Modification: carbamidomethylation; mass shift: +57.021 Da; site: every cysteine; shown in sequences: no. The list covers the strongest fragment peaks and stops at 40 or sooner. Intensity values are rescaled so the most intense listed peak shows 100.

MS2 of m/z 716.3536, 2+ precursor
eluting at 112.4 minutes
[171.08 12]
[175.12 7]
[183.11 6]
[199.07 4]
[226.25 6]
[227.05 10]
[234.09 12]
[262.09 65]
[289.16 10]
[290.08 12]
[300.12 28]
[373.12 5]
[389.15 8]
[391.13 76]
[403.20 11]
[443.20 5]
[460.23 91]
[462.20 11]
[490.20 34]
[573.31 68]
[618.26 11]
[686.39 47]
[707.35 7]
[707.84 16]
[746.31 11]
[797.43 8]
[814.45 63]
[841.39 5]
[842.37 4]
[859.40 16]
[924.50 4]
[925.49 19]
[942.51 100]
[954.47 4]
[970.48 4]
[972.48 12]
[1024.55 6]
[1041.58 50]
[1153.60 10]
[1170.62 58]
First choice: TCEVQQLLGNNR - confident, 99%
Chemical formula: C57H98N20O21S | Calculated monoisotopic mass: 1430.6936 Da | Mass error: -0.7 ppm | Matched intensity: 92% | Bonds covered: 10 of 11 | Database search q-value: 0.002
Peaks accounted for: 175.12 [y_1+], 234.09 [a_2+], 262.09 [b_2+], 289.16 [y_2+], 290.08 [int. CE], 373.12 [b_3-H2O+], 389.15 [int. CEV], 391.13 [b_3+], 403.20 [y_3+], 443.20 [y_4-NH3+], 460.23 [y_4+], 462.20 [a_4+], 490.20 [b_4+], 573.31 [y_5+], 618.26 [b_5+], 686.39 [y_6+], 707.35 [prec-H2O++], 707.84 [prec-NH3++], 746.31 [b_6+], 797.43 [y_7-NH3+], 814.45 [y_7+], 841.39 [b_7-H2O+], 842.37 [b_7-NH3+], 859.40 [b_7+], 925.49 [y_8-NH3+], 942.51 [y_8+], 954.47 [b_8-H2O+], 972.48 [b_8+], 1024.55 [y_9-NH3+], 1041.58 [y_9+], 1153.60 [y_10-NH3+], 1170.62 [y_10+]

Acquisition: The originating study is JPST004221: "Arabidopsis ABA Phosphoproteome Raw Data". The biological source of the sample is Arabidopsis thaliana. Sample conditions: strain: Col-0; genotype: wild type; material: shoot; treatment: abscisic acid (ABA); dose: 50 µM; time: 90 min; extract: phosphopeptide enrichment (HAMMOC). The enzyme used for digestion was trypsin. For these measurements the instrument was Q Exactive and fragmentation was done by HCD.